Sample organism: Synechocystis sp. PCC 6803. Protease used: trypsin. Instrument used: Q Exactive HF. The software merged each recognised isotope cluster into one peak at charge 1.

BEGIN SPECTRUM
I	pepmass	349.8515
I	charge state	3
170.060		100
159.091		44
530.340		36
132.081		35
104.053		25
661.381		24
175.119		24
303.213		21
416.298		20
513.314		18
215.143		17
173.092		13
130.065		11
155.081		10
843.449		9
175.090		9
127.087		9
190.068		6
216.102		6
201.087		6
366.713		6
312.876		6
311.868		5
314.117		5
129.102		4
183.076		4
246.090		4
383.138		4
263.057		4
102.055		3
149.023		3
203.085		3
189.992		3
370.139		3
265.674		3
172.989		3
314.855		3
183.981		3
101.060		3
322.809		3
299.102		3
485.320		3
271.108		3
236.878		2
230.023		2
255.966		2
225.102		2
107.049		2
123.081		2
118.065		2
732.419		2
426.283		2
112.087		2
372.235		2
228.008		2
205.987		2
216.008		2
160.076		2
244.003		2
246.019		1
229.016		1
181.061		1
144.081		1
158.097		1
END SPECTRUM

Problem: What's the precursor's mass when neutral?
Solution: That works out to 1046.533 Da: (m/z − 1.00728) × 3.

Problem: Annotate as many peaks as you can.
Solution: 159.091 [immonium W], 530.340 [y4], 104.053 [immonium M], 661.381 [y5], 175.119 [y1], 303.213 [y2], 416.298 [y3], 513.314 [y4-NH3], 173.092 [internal EA-CO], 843.449 [y7-H2O], 175.090 [internal AM-CO], 201.087 [internal EA], 366.713 [y6++], 183.076 [internal EA-H2O], 246.090 [internal MN], 102.055 [immonium E], 203.085 [internal AM], 265.674 [y4++], 732.419 [y6], 112.087 [immonium R-NH3]

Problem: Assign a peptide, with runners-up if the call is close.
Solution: WEAMNIKR
Assignment confidence: secure
Other contenders: none

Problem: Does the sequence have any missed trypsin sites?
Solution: Cleavage did not occur after K7; the total is 1.